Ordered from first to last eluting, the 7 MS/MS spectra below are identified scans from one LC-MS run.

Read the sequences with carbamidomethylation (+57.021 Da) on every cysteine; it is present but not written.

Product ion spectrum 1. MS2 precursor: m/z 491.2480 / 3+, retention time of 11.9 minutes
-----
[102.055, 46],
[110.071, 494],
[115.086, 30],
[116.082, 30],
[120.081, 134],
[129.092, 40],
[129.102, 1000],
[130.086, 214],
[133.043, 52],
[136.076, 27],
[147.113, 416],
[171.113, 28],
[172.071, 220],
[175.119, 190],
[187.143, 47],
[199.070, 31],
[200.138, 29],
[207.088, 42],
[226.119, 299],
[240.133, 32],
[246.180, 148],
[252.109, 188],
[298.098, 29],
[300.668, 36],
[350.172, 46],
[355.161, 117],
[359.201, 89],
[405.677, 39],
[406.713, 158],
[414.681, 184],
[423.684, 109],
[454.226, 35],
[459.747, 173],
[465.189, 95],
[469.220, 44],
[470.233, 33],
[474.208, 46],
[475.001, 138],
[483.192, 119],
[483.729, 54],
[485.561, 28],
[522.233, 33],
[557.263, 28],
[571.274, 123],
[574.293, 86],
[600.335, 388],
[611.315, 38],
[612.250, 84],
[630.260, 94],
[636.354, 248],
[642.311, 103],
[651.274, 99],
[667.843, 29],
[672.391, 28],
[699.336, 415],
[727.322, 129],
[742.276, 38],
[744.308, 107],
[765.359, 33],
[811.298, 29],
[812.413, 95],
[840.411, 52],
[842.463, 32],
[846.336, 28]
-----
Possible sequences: {"HNSGSFNKPQEVK": "secure, 99%"}
Mods: none
Bond coverage: 8 of 12
Marked peaks: 102.055 [Imm-E] | 110.071 [Imm-H] | 120.081 [Imm-F] | 129.102 [y1-H2O+] | 130.086 [y1-NH3+] | 147.113 [y1+] | 246.180 [y2+] | 252.109 [b2+] | 300.668 [y5++] | 355.161 [internal-PQE] | 454.226 [internal-PQEV] | 465.189 [b5-H2O+] | 483.192 [b5+] | 600.335 [y5+] | 612.250 [b6-H2O+] | 630.260 [b6+] | 667.843 [y12++] | 744.308 [b7+] | 842.463 [y7+]

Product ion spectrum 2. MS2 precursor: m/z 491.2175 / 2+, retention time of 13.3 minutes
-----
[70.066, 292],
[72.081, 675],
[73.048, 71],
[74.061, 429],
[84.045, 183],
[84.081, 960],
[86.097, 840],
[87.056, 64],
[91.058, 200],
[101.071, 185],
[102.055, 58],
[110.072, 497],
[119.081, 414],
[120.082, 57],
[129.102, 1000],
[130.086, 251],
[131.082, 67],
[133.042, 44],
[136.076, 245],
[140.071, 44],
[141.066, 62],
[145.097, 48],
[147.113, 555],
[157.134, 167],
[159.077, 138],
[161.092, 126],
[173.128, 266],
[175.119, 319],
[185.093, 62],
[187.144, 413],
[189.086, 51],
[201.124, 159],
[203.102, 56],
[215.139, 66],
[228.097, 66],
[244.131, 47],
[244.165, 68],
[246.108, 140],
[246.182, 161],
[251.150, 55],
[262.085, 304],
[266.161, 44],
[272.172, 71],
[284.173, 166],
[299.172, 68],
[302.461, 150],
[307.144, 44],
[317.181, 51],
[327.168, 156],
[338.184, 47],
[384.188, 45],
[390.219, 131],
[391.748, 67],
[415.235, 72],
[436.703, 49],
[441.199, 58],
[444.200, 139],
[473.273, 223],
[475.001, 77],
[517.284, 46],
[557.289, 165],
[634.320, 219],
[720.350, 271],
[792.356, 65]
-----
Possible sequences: {"TCYICHK": "secure, 99%"}
Mods: only the fixed ones
Bond coverage: 5 of 6
Marked peaks: 74.061 [a1+] | 84.081 [Imm-K-NH3] | 86.097 [Imm-L/I] | 110.072 [Imm-H] | 129.102 [y1-H2O+] | 130.086 [y1-NH3+] | 133.042 [Imm-C(cam)] | 136.076 [Imm-Y] | 147.113 [y1+] | 262.085 [b2+] | 266.161 [y2-H2O+] | 284.173 [y2+] | 444.200 [y3+] | 557.289 [y4+] | 720.350 [y5+]

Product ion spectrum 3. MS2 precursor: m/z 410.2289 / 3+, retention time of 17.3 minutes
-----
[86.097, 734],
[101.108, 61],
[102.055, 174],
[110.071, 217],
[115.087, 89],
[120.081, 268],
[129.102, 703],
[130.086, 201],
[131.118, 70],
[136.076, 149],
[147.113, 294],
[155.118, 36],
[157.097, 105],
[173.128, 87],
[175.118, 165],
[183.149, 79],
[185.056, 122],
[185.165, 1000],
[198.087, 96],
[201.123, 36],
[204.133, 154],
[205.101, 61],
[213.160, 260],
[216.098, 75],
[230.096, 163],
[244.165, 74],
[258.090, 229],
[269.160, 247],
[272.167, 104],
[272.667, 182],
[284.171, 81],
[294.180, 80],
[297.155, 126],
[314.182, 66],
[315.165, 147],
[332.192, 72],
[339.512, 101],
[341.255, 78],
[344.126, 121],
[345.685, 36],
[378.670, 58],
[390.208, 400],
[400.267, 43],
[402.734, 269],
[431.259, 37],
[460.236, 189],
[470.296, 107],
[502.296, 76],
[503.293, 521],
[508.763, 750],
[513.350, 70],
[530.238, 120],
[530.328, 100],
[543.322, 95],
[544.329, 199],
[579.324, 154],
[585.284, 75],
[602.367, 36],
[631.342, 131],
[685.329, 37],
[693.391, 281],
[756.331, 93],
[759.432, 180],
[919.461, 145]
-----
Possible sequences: {"VLPCKEAVQGK": "secure, 99%"}
Mods: only the fixed ones
Bond coverage: 9 of 10
Marked peaks: 86.097 [Imm-L/I] | 101.108 [Imm-K] | 102.055 [Imm-E] | 129.102 [y1-H2O+] | 130.086 [y1-NH3+] | 147.113 [y1+] | 185.165 [a2+] | 204.133 [y2+] | 213.160 [b2+] | 314.182 [y3-H2O+] | 315.165 [y3-NH3+] | 332.192 [y3+] | 339.512 [y9+++] | 431.259 [y4+] | 460.236 [y8++] | 502.296 [y5+] | 508.763 [y9++] | 631.342 [y6+] | 685.329 [internal-PCKEAV] | 759.432 [y7+] | 919.461 [y8+]

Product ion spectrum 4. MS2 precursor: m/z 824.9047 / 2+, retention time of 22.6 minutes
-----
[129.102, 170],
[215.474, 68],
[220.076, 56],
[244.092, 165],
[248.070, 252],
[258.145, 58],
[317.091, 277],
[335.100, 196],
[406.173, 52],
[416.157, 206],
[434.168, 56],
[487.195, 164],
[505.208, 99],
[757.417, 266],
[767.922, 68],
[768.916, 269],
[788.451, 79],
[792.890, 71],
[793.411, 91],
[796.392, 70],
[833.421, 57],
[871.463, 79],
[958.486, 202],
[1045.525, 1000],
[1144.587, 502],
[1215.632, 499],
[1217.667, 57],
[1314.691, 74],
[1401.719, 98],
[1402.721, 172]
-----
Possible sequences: {"SCSVAVSSNPEEVRK": "secure, 99%"}
Mods: only the fixed ones
Bond coverage: 8 of 14
Marked peaks: 129.102 [y1-H2O+] | 220.076 [a2+] | 248.070 [b2+] | 258.145 [internal-SVA] | 317.091 [b3-H2O+] | 335.100 [b3+] | 406.173 [a4+] | 416.157 [b4-H2O+] | 434.168 [b4+] | 487.195 [b5-H2O+] | 505.208 [b5+] | 757.417 [y6+] | 871.463 [y7+] | 958.486 [y8+] | 1045.525 [y9+] | 1144.587 [y10+] | 1215.632 [y11+] | 1314.691 [y12+] | 1401.719 [y13+]

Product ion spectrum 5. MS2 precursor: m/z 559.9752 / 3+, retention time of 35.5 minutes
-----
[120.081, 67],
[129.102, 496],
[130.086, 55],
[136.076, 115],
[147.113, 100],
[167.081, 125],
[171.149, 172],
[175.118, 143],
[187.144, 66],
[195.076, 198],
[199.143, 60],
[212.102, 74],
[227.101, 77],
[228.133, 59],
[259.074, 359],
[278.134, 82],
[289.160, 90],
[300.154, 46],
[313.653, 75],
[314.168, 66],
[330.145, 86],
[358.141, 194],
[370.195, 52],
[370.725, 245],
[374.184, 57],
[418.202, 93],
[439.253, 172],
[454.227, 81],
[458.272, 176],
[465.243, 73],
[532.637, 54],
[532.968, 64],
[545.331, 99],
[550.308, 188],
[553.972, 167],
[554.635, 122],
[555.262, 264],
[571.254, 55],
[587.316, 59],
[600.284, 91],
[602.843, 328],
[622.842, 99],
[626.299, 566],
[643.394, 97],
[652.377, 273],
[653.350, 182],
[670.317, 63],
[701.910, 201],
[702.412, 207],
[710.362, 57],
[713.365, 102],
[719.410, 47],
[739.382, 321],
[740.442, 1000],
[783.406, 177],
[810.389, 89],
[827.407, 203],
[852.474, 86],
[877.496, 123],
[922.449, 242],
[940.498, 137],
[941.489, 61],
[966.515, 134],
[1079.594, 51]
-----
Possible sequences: {"QM[Oxidation]VVDVLHPGKPSVR": "secure, 99%"}
Mods: oxidation on M2
Bond coverage: 9 of 14
Marked peaks: 175.118 [y1+] | 212.102 [b2-CH4SO+] | 259.074 [b2-NH3+] | 314.168 [internal-VVD] | 358.141 [b3-NH3+] | 370.725 [y7++] | 439.253 [y8++] | 458.272 [y4+] | 465.243 [internal-DVLH] | 545.331 [y10++] | 553.972 [prec-H2O+++] | 571.254 [b5-H2O+] | 602.843 [y11++] | 643.394 [y6+] | 652.377 [y12++] | 670.317 [b6-H2O+] | 701.910 [y13++] | 702.412 [y13++ M+1] | 740.442 [y7+] | 783.406 [b7-H2O+] | 877.496 [y8+]
Further peaks fit a co-eluting peptide: KMNPEINIIAHENR (3+, m/z 560.29): 289.160 [y2+] | 374.184 [b3+] | 418.202 [y3+] | 555.262 [y4+] | 600.284 [b5+] | 626.299 [y5+] | 713.365 [b6+] | 739.382 [y6+] | 827.407 [b7+] | 852.474 [y7+] | 966.515 [y8+] | 1079.594 [y9+]

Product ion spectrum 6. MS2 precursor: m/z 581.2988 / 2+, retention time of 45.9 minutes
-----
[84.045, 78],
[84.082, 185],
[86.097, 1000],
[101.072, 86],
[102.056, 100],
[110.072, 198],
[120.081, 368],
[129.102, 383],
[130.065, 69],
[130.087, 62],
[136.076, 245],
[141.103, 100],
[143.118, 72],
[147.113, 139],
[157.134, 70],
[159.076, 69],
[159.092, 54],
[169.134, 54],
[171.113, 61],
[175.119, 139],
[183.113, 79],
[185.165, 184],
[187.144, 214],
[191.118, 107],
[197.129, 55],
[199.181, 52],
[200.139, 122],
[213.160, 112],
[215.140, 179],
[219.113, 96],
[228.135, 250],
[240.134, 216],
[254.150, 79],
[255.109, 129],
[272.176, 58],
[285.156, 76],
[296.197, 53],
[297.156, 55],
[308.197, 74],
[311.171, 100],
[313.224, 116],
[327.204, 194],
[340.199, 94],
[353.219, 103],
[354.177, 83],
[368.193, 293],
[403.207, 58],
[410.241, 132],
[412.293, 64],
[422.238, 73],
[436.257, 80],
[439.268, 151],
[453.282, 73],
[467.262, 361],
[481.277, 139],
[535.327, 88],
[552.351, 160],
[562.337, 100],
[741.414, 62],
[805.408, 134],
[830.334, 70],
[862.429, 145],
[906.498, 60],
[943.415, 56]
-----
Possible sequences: {"IWTQIDETR": "probable, 90%"}
Mods: none
Bond coverage: 2 of 8
Marked peaks: 84.045 [Imm-E-H2O] | 86.097 [Imm-L/I] | 101.072 [Imm-Q] | 102.056 [Imm-E] | 159.092 [Imm-W] | 175.119 [y1+] | 272.176 [a2+] | 862.429 [y7+]

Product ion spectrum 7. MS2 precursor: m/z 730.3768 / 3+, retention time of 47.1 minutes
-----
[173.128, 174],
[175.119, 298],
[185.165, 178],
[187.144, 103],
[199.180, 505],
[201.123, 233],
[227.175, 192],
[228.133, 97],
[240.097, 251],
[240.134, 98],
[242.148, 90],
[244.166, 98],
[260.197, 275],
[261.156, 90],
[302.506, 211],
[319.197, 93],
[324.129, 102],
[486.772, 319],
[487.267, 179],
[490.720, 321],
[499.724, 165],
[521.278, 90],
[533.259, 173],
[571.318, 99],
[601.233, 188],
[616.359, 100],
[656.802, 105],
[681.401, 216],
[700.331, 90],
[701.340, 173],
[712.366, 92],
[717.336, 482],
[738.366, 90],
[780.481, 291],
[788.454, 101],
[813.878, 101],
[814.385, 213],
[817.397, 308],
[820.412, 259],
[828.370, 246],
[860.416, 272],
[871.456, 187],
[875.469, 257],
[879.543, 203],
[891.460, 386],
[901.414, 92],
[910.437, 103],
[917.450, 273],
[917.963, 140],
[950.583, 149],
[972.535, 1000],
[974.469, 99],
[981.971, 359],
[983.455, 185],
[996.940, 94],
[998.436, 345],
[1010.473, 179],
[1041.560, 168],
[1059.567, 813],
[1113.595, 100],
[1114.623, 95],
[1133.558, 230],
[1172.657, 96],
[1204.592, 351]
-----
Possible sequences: {"LLESISAHCHGLSNVAEPVR": "probable, 90%"}
Mods: only the fixed ones
Bond coverage: 8 of 19
Marked peaks: 175.119 [y1+] | 199.180 [a2+] | 227.175 [b2+] | 521.278 [y10++] | 571.318 [y5+] | 738.366 [y13++] | 817.397 [y15++] | 871.456 [y8+] | 901.414 [b17-NH3++] | 917.450 [y17++] | 981.971 [y18++] | 1041.560 [y10+]

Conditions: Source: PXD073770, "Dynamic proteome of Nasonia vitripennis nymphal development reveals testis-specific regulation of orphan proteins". In terms of species, the sample is from Nasonia vitripennis. Proteomic profiling of heads, legs and testes of Nasonia vitripennis males across four successive pupal stages (white, red-eyed white, bicolor, black nymph), with a focus on testis differentiation. Each tissue and stage was sampled as three independent pools of 64 wasps. The digest was prepared with trypsin. Instrument of acquisition: Q Exactive HF.